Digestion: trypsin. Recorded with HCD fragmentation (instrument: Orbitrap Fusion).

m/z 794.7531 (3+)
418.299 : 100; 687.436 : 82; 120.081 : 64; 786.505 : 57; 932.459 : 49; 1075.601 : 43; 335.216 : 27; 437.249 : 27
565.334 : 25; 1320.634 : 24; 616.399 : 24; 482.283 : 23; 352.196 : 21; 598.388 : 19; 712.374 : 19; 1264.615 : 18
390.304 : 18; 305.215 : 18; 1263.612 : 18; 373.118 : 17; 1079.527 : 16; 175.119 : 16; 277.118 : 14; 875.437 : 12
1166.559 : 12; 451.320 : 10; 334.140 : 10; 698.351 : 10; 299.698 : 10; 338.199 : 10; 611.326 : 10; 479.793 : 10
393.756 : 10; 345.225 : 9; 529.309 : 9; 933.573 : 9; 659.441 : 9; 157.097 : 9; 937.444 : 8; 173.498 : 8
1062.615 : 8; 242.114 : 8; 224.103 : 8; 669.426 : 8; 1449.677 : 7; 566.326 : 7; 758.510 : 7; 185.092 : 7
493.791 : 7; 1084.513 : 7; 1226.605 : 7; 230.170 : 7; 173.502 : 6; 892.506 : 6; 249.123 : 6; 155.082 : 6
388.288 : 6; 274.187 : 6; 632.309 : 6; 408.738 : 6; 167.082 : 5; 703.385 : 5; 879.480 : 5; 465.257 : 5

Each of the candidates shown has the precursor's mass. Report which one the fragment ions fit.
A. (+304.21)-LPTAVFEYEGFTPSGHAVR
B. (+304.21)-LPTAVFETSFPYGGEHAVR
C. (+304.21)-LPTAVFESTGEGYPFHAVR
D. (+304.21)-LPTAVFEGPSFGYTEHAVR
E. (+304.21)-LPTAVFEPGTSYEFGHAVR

Choose D, (+304.21)-LPTAVFEGPSFGYTEHAVR.

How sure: 99%
Peaks accounted for: 418.299: b1+, 687.436: b4+, 120.081: imm(F), 786.505: b5+, 932.459: y8+, 1320.634: y12+, 616.399: b3+, 482.283: y4+, 598.388: b3-H2O+, 712.374: y6+, 1264.615: y11+ 13C, 390.304: a1+, 305.215: tag ion, 1263.612: y11+, 1079.527: y9+, 175.119: y1+, 277.118: internal FE, 875.437: y7+, 1166.559: y10+, 334.140: internal FEG, 611.326: y5+, 345.225: y3+, 933.573: b6+, 659.441: a4+, 157.097: internal PS-CO, 1062.615: b7+, 242.114: internal GPS, 224.103: internal GPS-H2O, 669.426: b4-H2O+, 1449.677: y13+, 758.510: a5+, 185.092: internal PS, 249.123: internal FE-CO, 155.082: internal GP, 274.187: y2+, 632.309: y11++, 167.082: internal PS-H2O, 465.257: y4-NH3+